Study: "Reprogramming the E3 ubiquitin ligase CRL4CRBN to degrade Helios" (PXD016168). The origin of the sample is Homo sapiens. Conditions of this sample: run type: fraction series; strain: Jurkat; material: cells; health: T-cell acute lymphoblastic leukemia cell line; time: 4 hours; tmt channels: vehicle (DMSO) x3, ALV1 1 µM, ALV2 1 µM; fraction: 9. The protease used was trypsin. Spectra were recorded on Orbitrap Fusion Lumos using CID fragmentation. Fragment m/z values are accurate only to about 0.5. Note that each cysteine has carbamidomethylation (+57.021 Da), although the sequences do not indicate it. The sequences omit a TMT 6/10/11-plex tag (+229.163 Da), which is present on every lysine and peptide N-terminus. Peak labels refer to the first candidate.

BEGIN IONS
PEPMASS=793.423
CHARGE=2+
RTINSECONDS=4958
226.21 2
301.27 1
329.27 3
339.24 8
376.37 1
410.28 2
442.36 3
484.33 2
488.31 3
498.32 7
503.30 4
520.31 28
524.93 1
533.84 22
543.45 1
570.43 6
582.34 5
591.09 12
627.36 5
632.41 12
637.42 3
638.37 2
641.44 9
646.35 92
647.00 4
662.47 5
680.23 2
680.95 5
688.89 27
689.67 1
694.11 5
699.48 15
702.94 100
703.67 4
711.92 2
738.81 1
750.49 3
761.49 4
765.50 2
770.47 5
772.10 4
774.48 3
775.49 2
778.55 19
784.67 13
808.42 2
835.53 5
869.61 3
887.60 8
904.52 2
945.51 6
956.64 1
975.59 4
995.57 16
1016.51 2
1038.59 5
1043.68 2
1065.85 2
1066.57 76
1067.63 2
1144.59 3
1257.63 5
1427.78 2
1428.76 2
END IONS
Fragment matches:
| m/z | ion |
|---|---|
| 301.27 | a1 |
| 329.27 | b1 |
| 442.36 | b2 |
| 498.32 | b7++ |
| 503.30 | y4-NH3 |
| 520.31 | y4 |
| 533.84 | b8++ |
| 570.43 | b3 |
| 582.34 | b9++ |
| 641.44 | b4 |
| 646.35 | b10++ |
| 702.94 | b11++ |
| 750.49 | a5 |
| 761.49 | b5-NH3 |
| 778.55 | b5 |
| 784.67 | precursor-H2O++ |
| 835.53 | b6 |
| 945.51 | y8 |
| 995.57 | b7 |
| 1016.51 | y9 |
| 1038.59 | a8 |
| 1066.57 | b8 |
| 1067.63 | b8 isotope |
| 1144.59 | y10 |
| 1257.63 | y11 |
Leading candidate: VLQAHGCAPQLY
How sure: 0.99
Mods: only the fixed ones; Chemical formula: C68[13C]4H113N18[15N]O19S; Calculated mass: 1584.8285 Da; Bonds covered: 11 of 11; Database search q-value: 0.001; Species: Homo sapiens; Precursor neutral mass: 1584.831 Da; Order not shown by the fragments: none